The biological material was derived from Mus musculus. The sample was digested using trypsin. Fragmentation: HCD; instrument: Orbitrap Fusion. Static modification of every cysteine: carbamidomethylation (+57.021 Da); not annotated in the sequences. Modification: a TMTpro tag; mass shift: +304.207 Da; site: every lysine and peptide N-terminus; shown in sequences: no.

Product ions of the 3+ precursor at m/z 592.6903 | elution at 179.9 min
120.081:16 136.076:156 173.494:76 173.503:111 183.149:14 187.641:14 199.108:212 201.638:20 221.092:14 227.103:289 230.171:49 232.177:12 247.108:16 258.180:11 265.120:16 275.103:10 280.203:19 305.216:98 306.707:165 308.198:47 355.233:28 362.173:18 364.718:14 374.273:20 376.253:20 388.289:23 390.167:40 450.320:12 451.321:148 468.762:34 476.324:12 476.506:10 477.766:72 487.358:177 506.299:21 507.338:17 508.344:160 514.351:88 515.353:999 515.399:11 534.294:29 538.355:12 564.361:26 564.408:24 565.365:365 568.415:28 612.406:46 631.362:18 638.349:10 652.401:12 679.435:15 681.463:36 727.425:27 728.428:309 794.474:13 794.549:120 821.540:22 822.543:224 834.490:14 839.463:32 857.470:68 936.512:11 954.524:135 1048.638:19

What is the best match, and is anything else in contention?
PLPPLPEYGGK, secure, 99%

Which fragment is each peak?
mz,ion
515.353,b2
565.365,y3
728.428,y4
227.103,int. PE
822.543,b5
199.108,int. PE-CO
487.358,a2
508.344,y2
136.076,imm(Y)
451.321,y1
954.524,y6
794.549,a5
305.216,intact tag
477.766,y6++
857.470,y5
308.198,int. LPP
612.406,b3
390.167,int. PEY
468.762,y6-H2O++
839.463,y5-H2O
534.294,int. PPLPE
374.273,a1
1048.638,b7
631.362,y9++
364.718,y4++
221.092,int. YG
936.512,y6-H2O